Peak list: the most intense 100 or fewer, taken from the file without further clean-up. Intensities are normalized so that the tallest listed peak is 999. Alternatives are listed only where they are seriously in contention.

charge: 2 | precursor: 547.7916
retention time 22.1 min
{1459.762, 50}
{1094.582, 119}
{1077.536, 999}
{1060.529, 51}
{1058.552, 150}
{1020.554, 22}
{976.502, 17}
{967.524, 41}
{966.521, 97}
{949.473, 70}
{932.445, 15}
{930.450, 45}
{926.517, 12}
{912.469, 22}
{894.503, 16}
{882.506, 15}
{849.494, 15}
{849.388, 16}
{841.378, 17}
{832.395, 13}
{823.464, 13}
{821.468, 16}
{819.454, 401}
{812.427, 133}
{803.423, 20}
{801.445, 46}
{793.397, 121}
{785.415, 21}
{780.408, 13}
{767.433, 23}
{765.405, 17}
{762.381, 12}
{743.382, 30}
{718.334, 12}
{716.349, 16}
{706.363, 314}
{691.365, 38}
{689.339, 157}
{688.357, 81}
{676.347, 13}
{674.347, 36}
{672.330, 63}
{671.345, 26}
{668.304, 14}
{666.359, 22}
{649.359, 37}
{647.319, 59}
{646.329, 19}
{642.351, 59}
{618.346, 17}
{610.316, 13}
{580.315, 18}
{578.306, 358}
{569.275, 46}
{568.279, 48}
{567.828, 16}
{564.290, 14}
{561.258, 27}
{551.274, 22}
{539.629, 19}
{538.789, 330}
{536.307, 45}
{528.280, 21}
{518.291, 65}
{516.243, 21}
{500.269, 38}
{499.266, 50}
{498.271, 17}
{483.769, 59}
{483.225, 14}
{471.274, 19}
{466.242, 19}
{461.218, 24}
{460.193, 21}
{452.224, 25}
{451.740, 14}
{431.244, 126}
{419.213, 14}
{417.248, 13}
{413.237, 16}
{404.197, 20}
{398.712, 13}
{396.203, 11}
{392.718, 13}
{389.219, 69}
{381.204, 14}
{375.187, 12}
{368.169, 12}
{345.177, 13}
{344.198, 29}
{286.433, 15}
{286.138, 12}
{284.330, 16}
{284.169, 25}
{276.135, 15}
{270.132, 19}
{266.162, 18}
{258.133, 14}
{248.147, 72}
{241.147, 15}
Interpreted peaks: y2 at 284.169 | y3 at 431.244 | y4 at 578.306 | y5 at 706.363 | y6 at 819.454 | y7 at 966.521 | y7^2 at 483.769 | b2 at 276.135 | b3 at 389.219 | y2-H2O at 266.162 | y5-NH3 at 689.339 | y5-NH3^2 at 345.177 | b4-H2O at 499.266 | b5-H2O at 646.329 | b5-NH3 at 647.319 | b6-H2O at 793.397 | b7-H2O at 930.450 | precursor-H2O^2 at 538.789 | precursor at 1094.582 | y7 13C at 967.524
Top hit: QFLQFFHK
Reliability: 0.99
Modifications: none
Backbone bonds with an ion: 6 of 7
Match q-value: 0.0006
Protein: Calcium uniporter regulatory subunit MCUb, mitochondrial (MCUB, Q9NWR8)
Neutral mass: 1093.569 Da

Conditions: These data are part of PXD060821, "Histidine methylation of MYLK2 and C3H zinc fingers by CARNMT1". Species in the dataset: Caenorhabditis elegans and Homo sapiens. Conditions of this sample: strain: Flp-In T-REx 293 (HEK293-derived). Digestion was done with trypsin. Mass spectrometer used: timsTOF Pro.